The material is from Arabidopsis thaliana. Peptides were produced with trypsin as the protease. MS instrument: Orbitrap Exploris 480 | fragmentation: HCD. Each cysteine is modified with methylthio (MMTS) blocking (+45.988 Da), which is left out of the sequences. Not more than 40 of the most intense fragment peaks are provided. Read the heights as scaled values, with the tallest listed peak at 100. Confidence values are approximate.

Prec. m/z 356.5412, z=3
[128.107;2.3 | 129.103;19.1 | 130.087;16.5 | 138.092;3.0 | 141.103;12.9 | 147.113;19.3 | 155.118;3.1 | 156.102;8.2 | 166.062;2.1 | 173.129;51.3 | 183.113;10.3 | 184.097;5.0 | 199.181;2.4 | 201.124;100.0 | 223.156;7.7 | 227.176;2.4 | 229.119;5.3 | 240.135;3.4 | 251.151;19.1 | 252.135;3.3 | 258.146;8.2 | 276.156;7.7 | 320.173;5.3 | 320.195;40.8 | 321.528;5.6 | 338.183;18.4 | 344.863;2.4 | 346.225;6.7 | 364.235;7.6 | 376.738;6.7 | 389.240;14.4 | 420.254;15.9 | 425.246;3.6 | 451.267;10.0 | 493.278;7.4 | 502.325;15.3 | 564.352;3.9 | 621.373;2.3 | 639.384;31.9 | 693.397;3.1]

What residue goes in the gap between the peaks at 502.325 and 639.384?
The two peaks differ by 137.059; this matches histidine (H), residue mass 137.059.

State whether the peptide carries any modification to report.
Modifications to report: none.

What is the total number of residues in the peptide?
Length: 9 residues.

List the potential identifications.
{"DLSIHLLEK": "99%"}

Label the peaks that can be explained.
* 129.10 = y1-H2O+
* 130.09 = y1-NH3+
* 147.11 = y1+
* 199.18 = internal LL-CO
* 201.12 = a2+
* 223.16 = internal IH-CO
* 227.18 = internal LL
* 229.12 = b2+
* 251.15 = internal IH
* 258.15 = y2-H2O+
* 276.16 = y2+
* 320.17 = internal SIH-H2O
* 320.20 = y5++
* 338.18 = internal SIH
* 364.24 = internal IHL
* 376.74 = y6++
* 389.24 = y3+
* 420.25 = y7++
* 451.27 = internal LSIH
* 493.28 = internal HLLE
* 502.33 = y4+
* 621.37 = y5-H2O+
* 639.38 = y5+

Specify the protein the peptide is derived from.
TBC1 domain family member 15 (At5g52580, F4KG91), residues 243 to 251; number of other genes with the same peptide: 3.